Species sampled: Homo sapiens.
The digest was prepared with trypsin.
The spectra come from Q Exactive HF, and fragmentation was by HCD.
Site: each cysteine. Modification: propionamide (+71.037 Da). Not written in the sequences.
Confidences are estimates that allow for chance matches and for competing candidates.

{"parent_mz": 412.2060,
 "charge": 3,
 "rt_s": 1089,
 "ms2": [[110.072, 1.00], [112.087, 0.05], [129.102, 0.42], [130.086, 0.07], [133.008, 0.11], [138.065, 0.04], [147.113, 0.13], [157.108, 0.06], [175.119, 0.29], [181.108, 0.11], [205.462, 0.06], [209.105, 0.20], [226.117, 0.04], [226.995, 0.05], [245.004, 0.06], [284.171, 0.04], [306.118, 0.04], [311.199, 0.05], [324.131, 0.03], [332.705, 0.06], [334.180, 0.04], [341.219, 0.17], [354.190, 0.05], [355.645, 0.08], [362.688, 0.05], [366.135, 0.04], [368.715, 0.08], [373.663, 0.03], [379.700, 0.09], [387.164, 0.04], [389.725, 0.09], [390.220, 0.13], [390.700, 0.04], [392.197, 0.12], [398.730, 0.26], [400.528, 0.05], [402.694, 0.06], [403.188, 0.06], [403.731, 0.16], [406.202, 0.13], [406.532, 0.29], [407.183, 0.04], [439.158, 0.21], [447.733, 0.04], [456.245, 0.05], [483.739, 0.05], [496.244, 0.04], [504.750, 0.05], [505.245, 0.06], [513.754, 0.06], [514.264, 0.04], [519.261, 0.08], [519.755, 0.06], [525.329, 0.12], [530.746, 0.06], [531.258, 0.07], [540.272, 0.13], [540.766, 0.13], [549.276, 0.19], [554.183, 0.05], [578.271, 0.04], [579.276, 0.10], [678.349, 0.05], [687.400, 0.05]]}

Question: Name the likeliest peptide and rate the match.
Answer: HADDDRPPRR
Probability correct: 0.99
Alternatives: n/a

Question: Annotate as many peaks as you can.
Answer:
110.072: Imm-H
112.087: Imm-R-NH3
157.108: y1-H2O
175.119: y1
181.108: a2
209.105: b2
306.118: b3-H2O
324.131: b3
332.705: y5-NH3++
341.219: y5++
355.645: b6++
387.164: int(DDR)
389.725: y6-H2O++
390.220: y6-NH3++
398.730: y6++
406.202: precursor-H2O+++
406.532: precursor-NH3+++
439.158: b4
447.733: y7-NH3++
456.245: y7++
504.750: y8-H2O++
505.245: y8-NH3++
513.754: y8++
525.329: y4
530.746: b9++
540.272: y9-H2O++
540.766: y9-NH3++
549.276: y9++
554.183: b5

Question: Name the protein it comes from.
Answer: Eukaryotic translation initiation factor 3 subunit A (EIF3A, Q14152), residues 1011 to 1020.

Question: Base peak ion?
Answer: What appears at m/z 110.072 is Imm-H, namely the immonium ion of histidine.